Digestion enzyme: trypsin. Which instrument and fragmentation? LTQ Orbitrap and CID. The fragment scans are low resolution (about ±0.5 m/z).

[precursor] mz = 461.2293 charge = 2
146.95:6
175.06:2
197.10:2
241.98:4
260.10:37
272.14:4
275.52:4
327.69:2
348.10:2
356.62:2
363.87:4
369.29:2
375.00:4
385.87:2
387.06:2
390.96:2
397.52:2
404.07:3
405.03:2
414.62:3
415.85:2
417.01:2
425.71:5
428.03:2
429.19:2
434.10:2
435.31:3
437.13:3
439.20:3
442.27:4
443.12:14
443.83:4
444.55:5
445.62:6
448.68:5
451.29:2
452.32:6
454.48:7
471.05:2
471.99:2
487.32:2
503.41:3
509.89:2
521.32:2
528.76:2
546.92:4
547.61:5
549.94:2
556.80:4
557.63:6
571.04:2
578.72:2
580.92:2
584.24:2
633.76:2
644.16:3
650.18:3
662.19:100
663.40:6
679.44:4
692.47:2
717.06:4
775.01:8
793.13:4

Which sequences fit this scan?
- [-17.0265]-QC[+57.0215]FKDLK	95%

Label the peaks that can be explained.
{"146.95": "y1", "260.10": "y2", "375.00": "y3", "650.18": "y5", "662.19": "b5", "644.16": "b5-H2O"}